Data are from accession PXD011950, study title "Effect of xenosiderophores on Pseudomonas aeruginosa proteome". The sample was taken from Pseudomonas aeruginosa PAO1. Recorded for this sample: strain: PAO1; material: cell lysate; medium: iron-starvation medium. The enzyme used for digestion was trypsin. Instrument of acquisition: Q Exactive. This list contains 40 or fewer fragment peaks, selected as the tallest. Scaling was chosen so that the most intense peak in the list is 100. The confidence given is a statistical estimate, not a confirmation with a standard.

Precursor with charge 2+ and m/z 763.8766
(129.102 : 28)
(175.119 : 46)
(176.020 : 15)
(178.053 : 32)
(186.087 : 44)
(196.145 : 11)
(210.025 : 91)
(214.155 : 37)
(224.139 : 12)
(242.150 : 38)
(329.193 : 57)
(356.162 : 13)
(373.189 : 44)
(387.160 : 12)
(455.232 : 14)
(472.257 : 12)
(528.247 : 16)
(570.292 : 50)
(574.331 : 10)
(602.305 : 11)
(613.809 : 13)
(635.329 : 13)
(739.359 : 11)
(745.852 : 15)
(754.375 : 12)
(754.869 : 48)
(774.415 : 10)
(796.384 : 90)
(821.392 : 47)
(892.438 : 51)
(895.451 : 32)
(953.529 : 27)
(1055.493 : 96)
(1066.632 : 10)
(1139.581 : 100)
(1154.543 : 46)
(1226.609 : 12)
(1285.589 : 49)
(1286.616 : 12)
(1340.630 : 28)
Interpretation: QLMVYAGESNMKR
Probability correct: 0.99
Molecular formula: C64H107N19O20S2 | Error: +0.3 ppm | Matched intensity: 36% | Cleavages seen: 5 of 12 | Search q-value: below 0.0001 | Taxon: Pseudomonas aeruginosa | Precursor neutral mass: 1525.739 Da
Fragment matches: y1 175.119, y7 821.392, y9 1055.493, y9++ 528.247, y11 1285.589, b2 242.150, b3 373.189, b4 472.257, b2-H2O 224.139, b3-NH3 356.162, b4-NH3 455.232, a2 214.155, precursor-H2O++ 754.869
Probable co-eluting peptide: GQNSPFVGHC(cam)LPGR [z=2] - b2 186.087, y3 329.193, b4 387.160, y5 602.305, y7 796.384, y8 895.451, y10 1139.581, y11 1226.609